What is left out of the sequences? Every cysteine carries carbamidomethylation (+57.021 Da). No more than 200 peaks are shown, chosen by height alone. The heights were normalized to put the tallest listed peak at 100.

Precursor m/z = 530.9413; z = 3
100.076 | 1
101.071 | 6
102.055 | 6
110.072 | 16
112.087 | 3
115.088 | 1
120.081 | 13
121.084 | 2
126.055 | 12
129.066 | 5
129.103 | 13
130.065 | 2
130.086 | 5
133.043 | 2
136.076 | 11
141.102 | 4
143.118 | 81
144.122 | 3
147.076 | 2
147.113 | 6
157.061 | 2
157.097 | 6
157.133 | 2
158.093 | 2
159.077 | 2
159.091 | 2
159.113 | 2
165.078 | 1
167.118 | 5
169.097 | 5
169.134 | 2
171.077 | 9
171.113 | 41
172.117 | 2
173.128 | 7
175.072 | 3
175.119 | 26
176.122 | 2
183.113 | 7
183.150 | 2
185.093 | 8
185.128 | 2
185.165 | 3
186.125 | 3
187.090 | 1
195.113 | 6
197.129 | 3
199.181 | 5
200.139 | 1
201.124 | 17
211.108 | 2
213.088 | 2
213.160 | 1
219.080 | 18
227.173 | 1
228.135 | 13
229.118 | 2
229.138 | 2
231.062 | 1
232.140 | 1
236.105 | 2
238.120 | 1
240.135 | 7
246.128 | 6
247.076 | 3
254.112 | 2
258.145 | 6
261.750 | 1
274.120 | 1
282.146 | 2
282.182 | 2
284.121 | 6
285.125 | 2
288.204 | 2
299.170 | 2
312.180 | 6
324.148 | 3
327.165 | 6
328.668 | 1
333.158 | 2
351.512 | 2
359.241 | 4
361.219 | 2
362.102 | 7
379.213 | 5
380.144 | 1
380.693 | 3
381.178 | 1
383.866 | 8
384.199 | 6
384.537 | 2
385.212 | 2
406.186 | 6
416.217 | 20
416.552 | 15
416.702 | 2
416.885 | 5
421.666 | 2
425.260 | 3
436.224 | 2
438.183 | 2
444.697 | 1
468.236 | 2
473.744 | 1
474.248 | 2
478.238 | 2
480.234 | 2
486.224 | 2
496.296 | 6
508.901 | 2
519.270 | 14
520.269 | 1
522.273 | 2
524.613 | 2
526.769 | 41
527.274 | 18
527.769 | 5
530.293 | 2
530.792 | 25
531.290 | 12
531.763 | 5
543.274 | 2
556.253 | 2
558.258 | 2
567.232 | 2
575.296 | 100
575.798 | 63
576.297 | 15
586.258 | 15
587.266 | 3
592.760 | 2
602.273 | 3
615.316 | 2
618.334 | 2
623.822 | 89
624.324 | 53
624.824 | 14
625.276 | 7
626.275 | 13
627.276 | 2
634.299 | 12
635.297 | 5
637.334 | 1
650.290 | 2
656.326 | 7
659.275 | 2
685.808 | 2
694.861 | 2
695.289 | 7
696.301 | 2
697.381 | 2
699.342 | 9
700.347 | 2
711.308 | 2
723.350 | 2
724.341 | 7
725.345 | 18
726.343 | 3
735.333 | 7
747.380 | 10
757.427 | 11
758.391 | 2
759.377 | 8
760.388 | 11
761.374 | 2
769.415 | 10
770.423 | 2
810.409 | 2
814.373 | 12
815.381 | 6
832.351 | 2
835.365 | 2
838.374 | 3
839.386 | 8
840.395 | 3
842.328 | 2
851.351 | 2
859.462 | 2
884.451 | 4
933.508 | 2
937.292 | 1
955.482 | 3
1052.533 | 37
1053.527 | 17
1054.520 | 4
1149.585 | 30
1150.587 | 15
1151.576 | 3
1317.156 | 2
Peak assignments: 575.296 is y10²⁺ | 623.822 is y11²⁺ | 143.118 is a2 | 575.798 is y10²⁺ M+1 | 624.324 is y11²⁺ M+1 | 526.769 is y9²⁺ | 171.113 is b2 | 1052.533 is y9 | 1149.585 is y10 | 175.119 is y1 | 527.274 is y9²⁺ M+1 | 201.124 is internal DL-CO | 110.072 is Imm-H | 576.297 is y10²⁺ M+2 | 1150.587 is y10 M+1 | 624.824 is y11²⁺ M+2 | 760.388 is y14²⁺ | 769.415 is y6 | 185.093 is internal SP | 656.326 is y5 | 240.135 is b3-H2O | 496.296 is y4 | 195.113 is internal PP | 157.097 is internal SP-CO | 327.165 is b4-H2O | 246.128 is internal LC-CO | 258.145 is b3 | 167.118 is internal PP-CO | 169.097 is internal PA | 359.241 is y3 | 141.102 is internal PA-CO | 955.482 is y8 | 144.122 is a2 M+1 | 175.072 is internal SS | 112.087 is Imm-R-NH3 | 185.128 is internal AL | 478.238 is y8²⁺ | 147.076 is internal SS-CO | 157.061 is internal SS-H2O | 385.212 is y6²⁺ | 158.093 is y1-NH3 | 770.423 is y6 M+1 | 172.117 is b2 M+1 | 282.146 is internal SPP | 288.204 is y2 | 133.043 is Imm-C(cam) | 229.118 is internal DL | 176.122 is y1 M+1 | 157.133 is internal AL-CO | 381.178 is internal PPAD | 274.120 is internal LC | 328.668 is y5²⁺
Interpretation: AVSSPPPADLCHALR (confident, 99%)
Mods: only the fixed ones
Molecular formula: C68H111N21O21S
Explained intensity: 56%
Bond coverage: 13 of 14
Neutral mass: 1589.802 Da
Order not fixed by the main ion series: A8-D9

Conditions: Sample from Homo sapiens. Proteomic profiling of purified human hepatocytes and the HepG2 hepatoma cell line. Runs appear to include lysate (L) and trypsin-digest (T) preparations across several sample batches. Peptide fragmentation: HCD.